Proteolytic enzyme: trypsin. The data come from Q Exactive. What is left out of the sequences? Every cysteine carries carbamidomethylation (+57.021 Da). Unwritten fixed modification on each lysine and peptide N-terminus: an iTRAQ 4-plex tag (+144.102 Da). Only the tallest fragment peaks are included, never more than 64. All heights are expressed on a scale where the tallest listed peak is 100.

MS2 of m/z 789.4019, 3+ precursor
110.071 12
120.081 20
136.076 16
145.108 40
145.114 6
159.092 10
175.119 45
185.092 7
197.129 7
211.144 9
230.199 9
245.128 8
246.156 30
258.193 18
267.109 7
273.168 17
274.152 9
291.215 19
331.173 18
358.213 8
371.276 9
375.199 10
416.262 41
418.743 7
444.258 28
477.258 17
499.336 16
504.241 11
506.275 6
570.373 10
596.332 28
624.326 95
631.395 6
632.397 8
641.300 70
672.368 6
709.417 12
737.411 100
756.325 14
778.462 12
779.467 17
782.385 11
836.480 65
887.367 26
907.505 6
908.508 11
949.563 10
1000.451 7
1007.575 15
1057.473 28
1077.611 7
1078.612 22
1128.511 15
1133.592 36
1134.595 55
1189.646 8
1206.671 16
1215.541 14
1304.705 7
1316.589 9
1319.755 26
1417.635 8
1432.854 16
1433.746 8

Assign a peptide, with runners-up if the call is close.
QFGFIVLTTSAGIMDHEEAR
Assignment confidence: very high

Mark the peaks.
imm. H 110.071; imm. F 120.081; whole tag 145.108; y1 175.119; y2 246.156; internal HE 267.109; b1 273.168; y3 375.199; b3 477.258; y4 504.241; a4 596.332; b4 624.326; y5 641.300; a5 709.417; b5 737.411; y6 756.325; b6 836.480; y7 887.367; b7 949.563; y8 1000.451; y9 1057.473; y10 1128.511; y11 1215.541; y12 1316.589; y13 1417.635

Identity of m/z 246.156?
The ion at m/z 246.156 is y2, corresponding to the last 2 residues (AR), charge 1+.